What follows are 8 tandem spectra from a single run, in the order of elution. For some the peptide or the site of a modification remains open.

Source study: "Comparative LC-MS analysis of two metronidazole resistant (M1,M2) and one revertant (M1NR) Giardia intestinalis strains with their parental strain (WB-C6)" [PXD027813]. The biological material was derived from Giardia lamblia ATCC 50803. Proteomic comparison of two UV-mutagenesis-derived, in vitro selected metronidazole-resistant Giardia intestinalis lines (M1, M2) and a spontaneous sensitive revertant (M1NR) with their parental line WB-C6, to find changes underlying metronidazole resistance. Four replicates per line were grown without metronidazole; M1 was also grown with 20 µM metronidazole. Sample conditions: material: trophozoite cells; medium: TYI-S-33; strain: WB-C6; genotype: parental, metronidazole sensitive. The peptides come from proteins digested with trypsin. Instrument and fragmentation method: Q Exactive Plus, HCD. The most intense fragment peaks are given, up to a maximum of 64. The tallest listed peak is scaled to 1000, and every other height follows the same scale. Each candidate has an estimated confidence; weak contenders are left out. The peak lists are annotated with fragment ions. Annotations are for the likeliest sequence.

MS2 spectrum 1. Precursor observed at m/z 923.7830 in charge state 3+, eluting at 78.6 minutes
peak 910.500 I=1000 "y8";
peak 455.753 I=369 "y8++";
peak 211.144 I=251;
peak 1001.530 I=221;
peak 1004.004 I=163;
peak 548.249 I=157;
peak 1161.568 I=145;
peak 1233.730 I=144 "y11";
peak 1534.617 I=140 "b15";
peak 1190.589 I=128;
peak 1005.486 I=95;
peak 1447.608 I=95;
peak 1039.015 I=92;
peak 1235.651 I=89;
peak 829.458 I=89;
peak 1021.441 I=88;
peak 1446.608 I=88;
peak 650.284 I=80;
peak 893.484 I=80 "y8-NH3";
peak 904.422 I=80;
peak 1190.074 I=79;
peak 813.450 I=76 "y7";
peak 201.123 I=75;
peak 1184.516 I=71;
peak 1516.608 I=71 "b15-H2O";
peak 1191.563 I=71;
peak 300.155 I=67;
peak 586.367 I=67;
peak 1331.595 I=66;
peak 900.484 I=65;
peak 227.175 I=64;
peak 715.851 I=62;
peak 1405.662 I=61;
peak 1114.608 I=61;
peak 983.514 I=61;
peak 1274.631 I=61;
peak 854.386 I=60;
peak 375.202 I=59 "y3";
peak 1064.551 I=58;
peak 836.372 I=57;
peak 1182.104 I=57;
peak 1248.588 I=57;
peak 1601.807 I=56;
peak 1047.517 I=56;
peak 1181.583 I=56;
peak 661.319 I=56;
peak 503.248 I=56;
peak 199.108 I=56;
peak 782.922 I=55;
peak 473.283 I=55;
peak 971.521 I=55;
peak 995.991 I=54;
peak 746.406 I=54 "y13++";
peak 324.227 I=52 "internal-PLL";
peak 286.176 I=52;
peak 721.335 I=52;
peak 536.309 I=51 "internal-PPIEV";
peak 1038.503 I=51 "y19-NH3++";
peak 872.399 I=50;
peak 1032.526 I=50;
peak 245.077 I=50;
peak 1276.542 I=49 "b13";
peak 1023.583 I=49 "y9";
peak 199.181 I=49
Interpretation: GTSVDQSQTDAADEEPLLPPIEVNNK picked at isotope +2 (0.60)

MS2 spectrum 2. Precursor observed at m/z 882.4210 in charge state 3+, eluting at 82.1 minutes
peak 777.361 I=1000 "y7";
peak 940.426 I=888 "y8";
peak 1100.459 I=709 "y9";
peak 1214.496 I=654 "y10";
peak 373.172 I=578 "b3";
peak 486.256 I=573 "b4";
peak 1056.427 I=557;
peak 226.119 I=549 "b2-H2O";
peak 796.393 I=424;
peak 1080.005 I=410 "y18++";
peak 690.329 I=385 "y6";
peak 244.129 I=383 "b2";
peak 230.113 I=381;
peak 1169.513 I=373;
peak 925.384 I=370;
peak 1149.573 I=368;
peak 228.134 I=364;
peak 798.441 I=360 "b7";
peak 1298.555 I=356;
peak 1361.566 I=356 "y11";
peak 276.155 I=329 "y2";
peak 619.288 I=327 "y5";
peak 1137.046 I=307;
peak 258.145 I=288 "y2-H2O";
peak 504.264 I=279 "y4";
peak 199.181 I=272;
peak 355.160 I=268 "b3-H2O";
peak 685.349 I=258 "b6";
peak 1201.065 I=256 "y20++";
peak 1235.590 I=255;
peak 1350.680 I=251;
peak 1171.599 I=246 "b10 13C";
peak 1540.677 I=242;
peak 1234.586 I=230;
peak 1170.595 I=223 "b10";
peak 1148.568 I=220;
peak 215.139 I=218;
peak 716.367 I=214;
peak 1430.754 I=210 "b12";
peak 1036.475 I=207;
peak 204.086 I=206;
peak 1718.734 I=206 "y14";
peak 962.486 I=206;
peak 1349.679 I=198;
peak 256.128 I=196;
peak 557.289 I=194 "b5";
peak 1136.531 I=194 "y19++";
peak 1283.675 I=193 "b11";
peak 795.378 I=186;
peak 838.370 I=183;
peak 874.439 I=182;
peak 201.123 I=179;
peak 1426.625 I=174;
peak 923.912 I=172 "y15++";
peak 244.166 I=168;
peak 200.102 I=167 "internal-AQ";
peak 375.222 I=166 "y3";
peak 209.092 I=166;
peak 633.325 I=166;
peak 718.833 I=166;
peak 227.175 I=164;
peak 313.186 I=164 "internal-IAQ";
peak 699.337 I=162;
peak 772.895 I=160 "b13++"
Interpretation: DKEIAQLKDELFNC[+57.0215]YSADEVEK picked at isotope +1 (0.99)
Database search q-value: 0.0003; Protein match: Ankyrin repeat protein 1 (GL50803_0016532, A0A644FAC6)

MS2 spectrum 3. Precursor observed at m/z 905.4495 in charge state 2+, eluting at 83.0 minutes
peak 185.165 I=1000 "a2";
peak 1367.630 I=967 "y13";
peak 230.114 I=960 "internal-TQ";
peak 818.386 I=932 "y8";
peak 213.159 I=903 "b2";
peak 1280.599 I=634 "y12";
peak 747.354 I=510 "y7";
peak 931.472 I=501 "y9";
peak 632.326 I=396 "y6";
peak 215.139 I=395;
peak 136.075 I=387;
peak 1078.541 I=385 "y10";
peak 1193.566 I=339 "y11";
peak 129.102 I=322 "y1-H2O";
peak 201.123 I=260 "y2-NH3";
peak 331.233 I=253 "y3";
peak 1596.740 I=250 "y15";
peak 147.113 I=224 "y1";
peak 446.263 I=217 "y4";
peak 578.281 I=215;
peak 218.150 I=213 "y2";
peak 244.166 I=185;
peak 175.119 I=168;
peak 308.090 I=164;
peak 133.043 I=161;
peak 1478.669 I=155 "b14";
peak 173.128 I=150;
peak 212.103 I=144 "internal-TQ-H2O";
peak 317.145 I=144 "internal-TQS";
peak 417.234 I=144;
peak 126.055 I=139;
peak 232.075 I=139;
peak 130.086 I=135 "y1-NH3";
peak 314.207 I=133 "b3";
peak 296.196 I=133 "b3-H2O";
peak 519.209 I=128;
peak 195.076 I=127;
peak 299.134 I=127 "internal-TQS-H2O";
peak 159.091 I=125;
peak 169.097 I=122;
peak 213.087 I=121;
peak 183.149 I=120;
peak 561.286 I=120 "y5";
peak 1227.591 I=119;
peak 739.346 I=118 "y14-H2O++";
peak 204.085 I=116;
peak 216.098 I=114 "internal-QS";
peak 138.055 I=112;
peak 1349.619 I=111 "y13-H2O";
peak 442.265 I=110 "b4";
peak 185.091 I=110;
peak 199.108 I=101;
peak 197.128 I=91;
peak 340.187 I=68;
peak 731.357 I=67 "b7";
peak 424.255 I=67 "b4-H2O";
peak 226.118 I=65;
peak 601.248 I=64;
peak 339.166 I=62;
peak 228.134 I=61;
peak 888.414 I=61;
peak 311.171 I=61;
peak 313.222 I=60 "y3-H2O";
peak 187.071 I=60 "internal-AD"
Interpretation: LVTQSSDFLADADDLAK picked at isotope +1 (0.99)
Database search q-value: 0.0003; Protein match: Chaperone protein DnaK HSP70 (GL50803_0014581, E2RTP2)

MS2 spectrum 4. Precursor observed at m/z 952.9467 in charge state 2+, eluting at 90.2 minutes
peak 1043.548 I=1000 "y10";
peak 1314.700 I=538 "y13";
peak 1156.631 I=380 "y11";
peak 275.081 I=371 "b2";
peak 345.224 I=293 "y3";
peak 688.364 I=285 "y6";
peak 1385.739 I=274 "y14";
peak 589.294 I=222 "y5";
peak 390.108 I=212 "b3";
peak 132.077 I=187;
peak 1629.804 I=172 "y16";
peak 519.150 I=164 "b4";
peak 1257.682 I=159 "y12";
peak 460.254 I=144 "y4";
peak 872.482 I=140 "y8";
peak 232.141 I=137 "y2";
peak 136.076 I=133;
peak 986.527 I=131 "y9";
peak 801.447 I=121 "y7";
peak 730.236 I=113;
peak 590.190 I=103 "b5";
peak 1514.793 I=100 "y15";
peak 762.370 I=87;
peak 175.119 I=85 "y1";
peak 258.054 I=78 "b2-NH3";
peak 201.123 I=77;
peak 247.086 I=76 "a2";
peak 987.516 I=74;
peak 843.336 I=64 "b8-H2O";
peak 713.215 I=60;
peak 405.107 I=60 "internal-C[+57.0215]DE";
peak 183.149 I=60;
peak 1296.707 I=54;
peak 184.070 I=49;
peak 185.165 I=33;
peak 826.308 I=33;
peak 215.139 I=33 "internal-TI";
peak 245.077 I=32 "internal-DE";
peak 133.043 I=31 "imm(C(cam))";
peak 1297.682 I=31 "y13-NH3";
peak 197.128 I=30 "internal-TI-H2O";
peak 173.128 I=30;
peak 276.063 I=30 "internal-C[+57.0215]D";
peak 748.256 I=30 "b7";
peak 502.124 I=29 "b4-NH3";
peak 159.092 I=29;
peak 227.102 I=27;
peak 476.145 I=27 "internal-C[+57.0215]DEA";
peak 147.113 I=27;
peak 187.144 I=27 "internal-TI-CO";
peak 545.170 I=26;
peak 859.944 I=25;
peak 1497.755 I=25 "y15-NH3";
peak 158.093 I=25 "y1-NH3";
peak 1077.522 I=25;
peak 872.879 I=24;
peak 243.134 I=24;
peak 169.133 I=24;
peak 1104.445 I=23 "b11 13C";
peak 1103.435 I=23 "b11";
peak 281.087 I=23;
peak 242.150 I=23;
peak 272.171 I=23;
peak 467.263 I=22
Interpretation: NC[+57.0215]DEAGTIGNAIVEDLGR picked at isotope +1 (0.99)
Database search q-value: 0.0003; Protein match: Qb-SNARE 4 (GL50803_005785, A8B2J8)

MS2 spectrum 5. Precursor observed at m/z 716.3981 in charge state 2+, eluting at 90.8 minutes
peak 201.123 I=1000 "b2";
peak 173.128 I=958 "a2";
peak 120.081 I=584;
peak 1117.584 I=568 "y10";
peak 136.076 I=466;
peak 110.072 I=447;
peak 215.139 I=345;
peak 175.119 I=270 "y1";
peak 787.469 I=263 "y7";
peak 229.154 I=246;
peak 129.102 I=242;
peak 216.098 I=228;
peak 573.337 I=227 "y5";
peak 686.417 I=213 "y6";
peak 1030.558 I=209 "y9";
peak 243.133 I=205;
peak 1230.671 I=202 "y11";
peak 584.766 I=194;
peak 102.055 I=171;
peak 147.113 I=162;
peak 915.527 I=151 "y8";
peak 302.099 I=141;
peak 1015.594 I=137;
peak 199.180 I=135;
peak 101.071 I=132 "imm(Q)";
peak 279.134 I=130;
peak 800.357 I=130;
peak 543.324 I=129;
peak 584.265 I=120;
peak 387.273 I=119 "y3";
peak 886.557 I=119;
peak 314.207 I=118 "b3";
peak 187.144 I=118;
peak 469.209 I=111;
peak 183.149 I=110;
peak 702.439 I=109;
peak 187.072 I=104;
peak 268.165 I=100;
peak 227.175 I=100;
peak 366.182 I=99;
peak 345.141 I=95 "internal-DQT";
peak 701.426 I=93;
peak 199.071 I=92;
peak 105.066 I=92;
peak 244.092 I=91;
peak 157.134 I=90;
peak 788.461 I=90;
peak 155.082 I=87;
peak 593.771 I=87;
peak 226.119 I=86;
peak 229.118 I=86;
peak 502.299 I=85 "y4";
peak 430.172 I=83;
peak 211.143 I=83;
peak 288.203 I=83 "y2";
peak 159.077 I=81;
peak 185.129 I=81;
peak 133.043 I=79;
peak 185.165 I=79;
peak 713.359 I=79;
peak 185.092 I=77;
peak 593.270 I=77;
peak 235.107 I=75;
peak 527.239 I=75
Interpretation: SILSDQTLADVLR picked at isotope +1 (0.99)
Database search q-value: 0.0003; Protein match: Bystin (GL50803_0016882, A8BB33)

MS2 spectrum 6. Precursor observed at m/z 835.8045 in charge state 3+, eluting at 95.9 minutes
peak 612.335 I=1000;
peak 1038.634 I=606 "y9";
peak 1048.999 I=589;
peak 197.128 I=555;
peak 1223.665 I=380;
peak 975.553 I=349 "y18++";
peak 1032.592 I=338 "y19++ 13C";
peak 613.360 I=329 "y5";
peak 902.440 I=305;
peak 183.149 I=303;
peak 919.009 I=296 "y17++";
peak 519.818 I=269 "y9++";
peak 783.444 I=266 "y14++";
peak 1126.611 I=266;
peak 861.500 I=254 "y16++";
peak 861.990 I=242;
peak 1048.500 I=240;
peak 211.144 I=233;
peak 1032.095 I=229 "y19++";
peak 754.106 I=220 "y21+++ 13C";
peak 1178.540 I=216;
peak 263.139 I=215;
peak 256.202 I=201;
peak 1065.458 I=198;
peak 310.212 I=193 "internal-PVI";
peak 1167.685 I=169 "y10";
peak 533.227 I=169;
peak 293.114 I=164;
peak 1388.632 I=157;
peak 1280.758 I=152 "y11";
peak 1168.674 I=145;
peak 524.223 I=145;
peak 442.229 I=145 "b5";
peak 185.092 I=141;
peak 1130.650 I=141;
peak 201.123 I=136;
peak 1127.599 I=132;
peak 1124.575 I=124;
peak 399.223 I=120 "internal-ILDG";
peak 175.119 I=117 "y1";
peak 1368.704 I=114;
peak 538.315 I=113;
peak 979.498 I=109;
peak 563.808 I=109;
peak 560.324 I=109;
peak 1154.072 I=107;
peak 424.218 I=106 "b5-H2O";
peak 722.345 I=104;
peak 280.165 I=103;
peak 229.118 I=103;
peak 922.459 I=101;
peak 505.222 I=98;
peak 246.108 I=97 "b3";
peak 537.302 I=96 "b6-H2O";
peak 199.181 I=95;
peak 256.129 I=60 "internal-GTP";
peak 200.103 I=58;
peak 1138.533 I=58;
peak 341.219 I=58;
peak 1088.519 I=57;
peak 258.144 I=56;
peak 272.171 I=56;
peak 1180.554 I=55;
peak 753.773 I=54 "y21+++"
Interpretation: SGTPVILDGVGEVIEPSLKPVIER picked at isotope +1 (0.90)
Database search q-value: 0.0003; Protein match: Dynein heavy chain (GL50803_00101138, A8BFS2)

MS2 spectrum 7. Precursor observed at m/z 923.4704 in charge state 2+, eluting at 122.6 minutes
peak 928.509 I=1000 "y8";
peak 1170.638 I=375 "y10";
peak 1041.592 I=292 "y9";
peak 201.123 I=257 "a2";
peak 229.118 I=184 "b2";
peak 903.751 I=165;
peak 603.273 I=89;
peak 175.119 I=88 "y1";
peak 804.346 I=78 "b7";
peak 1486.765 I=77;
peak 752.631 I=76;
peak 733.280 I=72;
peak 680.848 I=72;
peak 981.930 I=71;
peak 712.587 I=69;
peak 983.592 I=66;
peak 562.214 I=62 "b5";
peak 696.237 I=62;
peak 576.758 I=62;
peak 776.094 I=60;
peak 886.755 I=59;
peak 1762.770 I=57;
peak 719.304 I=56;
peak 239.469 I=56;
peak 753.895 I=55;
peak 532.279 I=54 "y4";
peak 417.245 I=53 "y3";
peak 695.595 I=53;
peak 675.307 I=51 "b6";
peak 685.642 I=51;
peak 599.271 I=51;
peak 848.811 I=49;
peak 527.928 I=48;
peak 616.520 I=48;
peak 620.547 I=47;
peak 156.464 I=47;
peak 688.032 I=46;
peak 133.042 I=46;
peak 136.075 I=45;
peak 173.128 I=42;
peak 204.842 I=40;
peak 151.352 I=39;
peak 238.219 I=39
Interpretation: DLMDSLELPSVLDLER picked at isotope +1 (0.99)
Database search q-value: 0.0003; Protein match: Uncharacterized protein (GL50803_009099, A8B978)

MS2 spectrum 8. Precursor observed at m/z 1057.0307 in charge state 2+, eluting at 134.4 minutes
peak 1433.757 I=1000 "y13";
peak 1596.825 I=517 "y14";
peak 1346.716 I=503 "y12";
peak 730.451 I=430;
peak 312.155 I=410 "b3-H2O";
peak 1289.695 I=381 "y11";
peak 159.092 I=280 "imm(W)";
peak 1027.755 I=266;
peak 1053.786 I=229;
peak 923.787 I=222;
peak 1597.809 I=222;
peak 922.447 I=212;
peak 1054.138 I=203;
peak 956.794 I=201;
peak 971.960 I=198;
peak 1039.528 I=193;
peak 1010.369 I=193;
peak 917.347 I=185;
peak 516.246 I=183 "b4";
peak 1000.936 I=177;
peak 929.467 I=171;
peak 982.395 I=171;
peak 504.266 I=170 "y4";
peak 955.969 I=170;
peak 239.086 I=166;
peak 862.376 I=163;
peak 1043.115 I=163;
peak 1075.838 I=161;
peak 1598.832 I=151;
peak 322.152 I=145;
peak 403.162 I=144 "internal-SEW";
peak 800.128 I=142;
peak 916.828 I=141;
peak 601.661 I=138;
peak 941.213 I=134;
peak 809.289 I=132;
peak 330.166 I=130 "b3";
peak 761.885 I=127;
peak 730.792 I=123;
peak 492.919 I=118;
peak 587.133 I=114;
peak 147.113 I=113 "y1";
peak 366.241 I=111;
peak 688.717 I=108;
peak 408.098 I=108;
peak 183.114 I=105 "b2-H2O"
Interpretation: LSEWYSGPSFLDLLDELK picked at isotope +1 (0.90)
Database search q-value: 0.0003; Protein match: Selenocysteine-specific translation elongation factor (GL50803_0017460, A8B9S8)